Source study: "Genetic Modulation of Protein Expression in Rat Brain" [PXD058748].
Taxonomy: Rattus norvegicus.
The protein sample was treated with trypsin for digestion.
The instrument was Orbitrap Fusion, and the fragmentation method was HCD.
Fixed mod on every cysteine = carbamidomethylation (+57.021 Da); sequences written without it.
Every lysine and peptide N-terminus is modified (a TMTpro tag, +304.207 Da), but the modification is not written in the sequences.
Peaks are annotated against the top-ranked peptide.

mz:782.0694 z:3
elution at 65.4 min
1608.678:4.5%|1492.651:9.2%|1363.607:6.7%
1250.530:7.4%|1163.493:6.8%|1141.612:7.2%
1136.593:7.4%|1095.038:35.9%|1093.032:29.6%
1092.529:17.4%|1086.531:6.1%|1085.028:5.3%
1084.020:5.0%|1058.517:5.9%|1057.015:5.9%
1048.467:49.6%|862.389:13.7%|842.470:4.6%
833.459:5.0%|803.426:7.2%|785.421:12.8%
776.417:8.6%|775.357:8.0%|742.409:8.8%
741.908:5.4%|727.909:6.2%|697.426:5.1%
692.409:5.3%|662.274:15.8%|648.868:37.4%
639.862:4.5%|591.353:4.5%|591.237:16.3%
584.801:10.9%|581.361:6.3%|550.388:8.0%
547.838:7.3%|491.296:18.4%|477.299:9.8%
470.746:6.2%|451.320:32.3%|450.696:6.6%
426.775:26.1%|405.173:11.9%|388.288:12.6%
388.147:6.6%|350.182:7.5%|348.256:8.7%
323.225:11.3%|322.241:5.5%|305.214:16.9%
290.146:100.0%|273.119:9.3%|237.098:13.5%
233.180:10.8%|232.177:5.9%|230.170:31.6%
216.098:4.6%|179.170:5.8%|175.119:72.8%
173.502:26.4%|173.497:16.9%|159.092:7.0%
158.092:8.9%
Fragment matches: y1 at 175.119; y2 at 290.146; y3 at 405.173; y5 at 591.237; y6 at 662.274; y7 at 775.357; y8 at 862.389; y9 at 1048.467; y10 at 1163.493; y11 at 1250.530; y12 at 1363.607; y13 at 1492.651; b2²⁺ at 426.775; b3²⁺ at 491.296; b4²⁺ at 547.838; b5²⁺ at 591.353; b6²⁺ at 648.868; b7²⁺ at 741.908; b8²⁺ at 785.421; y1-NH3 at 158.092; y2-NH3 at 273.119; y3-NH3 at 388.147; b6-H2O²⁺ at 639.862; b8-H2O²⁺ at 776.417; b9-NH3²⁺ at 833.459; Imm-W at 159.092; intact tag at 305.214; b7²⁺ iso1 at 742.409
Putative IDs:
#1 KDELSDWSLAGEDDR (0.99)
Molecular formula: C88[13C]14H160N22[15N]4O36
Calculated monoisotopic mass: 2343.1840 Da
Error: +1.0 ppm
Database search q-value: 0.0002
Protein: RNA-binding protein FXR1 (Fxr1, Q5XI81)
Position in protein: 445-459
Organism: Rattus norvegicus
Measured neutral mass: 2343.186 Da
Residues whose order the peaks leave open: K1-D2, G11-E12